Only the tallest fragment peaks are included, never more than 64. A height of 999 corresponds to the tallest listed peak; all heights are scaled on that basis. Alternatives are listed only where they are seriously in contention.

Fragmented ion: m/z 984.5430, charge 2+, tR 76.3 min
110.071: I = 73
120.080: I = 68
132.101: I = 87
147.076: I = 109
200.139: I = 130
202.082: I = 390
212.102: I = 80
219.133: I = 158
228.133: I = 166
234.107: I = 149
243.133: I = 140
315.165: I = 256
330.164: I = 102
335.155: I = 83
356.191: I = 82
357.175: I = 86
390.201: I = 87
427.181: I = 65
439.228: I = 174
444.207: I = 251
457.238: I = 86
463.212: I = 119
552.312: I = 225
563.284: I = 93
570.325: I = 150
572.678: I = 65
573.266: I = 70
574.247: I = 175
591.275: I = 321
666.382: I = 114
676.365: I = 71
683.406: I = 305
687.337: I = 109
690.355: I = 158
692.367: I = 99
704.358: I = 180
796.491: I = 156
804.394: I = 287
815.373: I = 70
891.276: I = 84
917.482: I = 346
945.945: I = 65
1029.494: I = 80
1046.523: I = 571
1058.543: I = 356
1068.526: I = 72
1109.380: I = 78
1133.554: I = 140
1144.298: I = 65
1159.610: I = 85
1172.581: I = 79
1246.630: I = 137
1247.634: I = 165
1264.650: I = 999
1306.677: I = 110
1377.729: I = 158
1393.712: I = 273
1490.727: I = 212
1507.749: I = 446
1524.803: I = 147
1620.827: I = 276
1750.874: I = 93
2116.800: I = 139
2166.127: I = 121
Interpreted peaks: 147.076 y1, 234.107 y2, 335.155 y3, 463.212 y4, 1058.543 y10, 1172.581 y11, 228.133 b2, 356.191 b3, 457.238 b4, 570.325 b5, 683.406 b6, 796.491 b7, 439.228 b4-18, 552.312 b5-18, 666.382 b6-17, 200.139 a2
Proposed sequence: NIQTLLINPNIATVQTSQ (99%)
Theoretical neutral mass: 1967.0688 Da | Backbone bonds with an ion: 11 of 17 | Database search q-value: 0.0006 | Protein match: Multifunctional protein CAD (CAD, A0AAA9SJJ8) | Order taken from the database: N1-I2, P9-V14
Probable co-eluting peptide: SNLEFIPVHNLENLESL, 2+, precursor 984.51. Ions: 132.101 y1, 202.082 b2, 219.133 y2, 315.165 b3, 444.207 b4, 591.275 b5, 704.358 b6, 1068.526 y9, 1264.650 y11, 1377.729 y12, 1393.712 b12, 1507.749 b13, 1524.803 y13, 1620.827 b14

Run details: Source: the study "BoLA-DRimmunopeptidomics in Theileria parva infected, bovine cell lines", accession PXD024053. The sample under study is from Bos taurus. Enzyme: none (no digestion step).